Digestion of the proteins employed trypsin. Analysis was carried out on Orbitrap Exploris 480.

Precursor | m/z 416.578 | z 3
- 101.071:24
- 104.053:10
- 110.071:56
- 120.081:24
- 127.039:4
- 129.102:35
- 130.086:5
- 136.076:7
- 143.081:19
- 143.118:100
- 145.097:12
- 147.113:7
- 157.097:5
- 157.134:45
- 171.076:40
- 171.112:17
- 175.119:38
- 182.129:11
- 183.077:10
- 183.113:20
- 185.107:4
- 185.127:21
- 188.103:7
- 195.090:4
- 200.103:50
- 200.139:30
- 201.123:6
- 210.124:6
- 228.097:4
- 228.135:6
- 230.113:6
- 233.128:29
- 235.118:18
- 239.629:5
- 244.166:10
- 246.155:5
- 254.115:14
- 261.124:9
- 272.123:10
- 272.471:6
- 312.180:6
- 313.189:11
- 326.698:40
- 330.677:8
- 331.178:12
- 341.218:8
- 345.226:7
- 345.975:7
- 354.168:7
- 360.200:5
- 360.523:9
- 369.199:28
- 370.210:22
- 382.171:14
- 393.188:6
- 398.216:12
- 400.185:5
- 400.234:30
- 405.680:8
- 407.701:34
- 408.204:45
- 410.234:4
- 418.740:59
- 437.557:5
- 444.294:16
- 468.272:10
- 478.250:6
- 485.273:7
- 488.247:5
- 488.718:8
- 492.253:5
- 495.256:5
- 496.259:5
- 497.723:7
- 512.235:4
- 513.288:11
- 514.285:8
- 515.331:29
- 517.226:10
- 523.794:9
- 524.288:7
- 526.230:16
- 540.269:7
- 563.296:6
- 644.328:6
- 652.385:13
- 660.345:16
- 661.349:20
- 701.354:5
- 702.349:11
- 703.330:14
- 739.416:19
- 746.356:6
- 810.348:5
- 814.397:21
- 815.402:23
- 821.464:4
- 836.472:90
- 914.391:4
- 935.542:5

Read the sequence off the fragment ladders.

A precursor at m/z 416.578 with charge 3+ means a neutral mass of 1246.712 Da.

Start at 19.018 (water plus a proton) and follow the y series from the C-terminus:
y1 175.119: +156.101 = R
y2 246.155: +71.036 = A
y3 345.226: +99.071 = V
y4 444.294: +99.068 = V
y5 515.331: +71.037 = A
y6 652.385: +137.054 = H
y7 739.416: +87.031 = S
y8 836.472: +97.056 = P
y9 935.542: +99.070 = V
Subtract the last y ion from the whole peptide (MH+): 312.18 = a stretch that the mass alone does not identify

b ladder, read from the N-terminal end, beginning with a proton (1.007):
b2 185.127: +184.120 = a gap that fits A + L/I (order open)
b3 313.189: +128.062 = Q

Sequence with mass gaps: [gap 184.120]QVPSHAVVAR.

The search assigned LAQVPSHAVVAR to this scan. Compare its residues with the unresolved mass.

LA accounts for the 184.120 gap (calc. 184.121).
Its calculated mass is 1246.715 Da, and the precursor gives 1246.712.

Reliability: 0.99
Marked peaks: 175.119 (y1), 246.155 (y2), 345.226 (y3), 444.294 (y4), 515.331 (y5), 652.385 (y6), 326.698 (y6(2+)), 739.416 (y7), 370.210 (y7(2+)), 836.472 (y8), 418.740 (y8(2+)), 935.542 (y9), 468.272 (y9(2+)), 185.127 (b2), 313.189 (b3), 410.234 (y8-NH3(2+)), 523.794 (y10-NH3(2+)), 157.134 (a2), 341.218 (AVVA internal), 393.188 (PSHA internal), 492.253 (PSHAV internal), 101.071 (imm Q), 110.071 (imm H)